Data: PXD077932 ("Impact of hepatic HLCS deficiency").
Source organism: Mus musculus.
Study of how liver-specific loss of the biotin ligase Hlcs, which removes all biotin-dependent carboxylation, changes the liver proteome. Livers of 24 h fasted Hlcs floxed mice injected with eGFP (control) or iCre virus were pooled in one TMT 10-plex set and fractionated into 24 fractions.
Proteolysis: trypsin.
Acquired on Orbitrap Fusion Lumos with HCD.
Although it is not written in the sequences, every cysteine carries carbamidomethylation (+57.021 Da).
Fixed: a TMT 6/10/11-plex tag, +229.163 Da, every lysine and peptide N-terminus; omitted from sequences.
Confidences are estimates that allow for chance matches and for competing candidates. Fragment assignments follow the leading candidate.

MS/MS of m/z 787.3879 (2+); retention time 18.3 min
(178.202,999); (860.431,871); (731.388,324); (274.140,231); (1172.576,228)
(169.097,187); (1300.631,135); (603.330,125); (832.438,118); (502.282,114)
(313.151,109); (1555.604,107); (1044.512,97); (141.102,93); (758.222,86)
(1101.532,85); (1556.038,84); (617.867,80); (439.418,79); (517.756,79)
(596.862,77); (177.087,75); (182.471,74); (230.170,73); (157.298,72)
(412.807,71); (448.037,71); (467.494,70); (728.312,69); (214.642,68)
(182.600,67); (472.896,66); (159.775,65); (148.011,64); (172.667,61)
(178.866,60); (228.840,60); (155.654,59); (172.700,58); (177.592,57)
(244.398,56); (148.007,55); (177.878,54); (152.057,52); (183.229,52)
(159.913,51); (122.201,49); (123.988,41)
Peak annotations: 177.087 y2; 274.140 y3; 502.282 b3; 603.330 b4; 731.388 b5; 860.431 b6; 1044.512 b8; 1172.576 b9; 1300.631 b10; 832.438 a6; 313.151 int PSQ; 230.170 whole tag
Ranked matches:
- ANSTQEPSQQPAS, 99%
Molecular formula: C61[13C]4H105N18[15N]O26
Precursor mass error: +1.9 ppm
Backbone bonds with an ion: 8 of 12
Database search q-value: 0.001
Organism: Mus musculus
Observed mass: 1572.761 Da
Peptide ends: one end was not made by the enzyme
Stretches of unproven order: A1-S3, P7-S8, A12-S13